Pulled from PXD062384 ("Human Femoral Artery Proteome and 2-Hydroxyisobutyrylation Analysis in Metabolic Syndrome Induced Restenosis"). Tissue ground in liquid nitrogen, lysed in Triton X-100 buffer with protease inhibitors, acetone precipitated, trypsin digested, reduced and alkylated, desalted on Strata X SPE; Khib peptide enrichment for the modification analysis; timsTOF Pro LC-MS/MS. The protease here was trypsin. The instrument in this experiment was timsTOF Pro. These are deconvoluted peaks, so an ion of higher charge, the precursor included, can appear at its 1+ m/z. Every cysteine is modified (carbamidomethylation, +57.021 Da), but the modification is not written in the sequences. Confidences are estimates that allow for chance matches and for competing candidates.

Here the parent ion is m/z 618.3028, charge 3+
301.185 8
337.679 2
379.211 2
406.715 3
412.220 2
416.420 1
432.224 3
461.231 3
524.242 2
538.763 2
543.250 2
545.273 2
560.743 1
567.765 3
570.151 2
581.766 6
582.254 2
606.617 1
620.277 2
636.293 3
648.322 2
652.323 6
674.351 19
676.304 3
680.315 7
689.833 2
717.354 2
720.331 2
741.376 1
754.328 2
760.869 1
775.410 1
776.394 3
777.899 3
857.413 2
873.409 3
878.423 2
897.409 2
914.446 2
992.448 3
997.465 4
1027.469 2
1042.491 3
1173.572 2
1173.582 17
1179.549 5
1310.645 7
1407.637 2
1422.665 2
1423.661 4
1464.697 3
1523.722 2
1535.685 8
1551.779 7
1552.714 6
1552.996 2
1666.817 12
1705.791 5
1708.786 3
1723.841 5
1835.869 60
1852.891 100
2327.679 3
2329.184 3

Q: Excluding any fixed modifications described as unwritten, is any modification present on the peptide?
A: Modifications to report: none.

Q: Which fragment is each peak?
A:
mz,ion
301.185,y3
337.679,y6++
379.211,int(LQH)
412.220,y4-H2O
461.231,y8-H2O++
538.763,y9++
543.250,b4
581.766,b9-NH3++
652.323,a5
674.351,y6
680.315,b5
776.394,y13++
897.409,b7-NH3
1042.491,b8
1173.582,y10
1179.549,b9
1310.645,y11
1423.661,b11
1535.685,b12-NH3
1551.779,y13
1552.714,b12
1666.817,y14
1852.891,precursor

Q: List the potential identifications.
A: WDLQHPHQHPFEPGK (prob. 99%)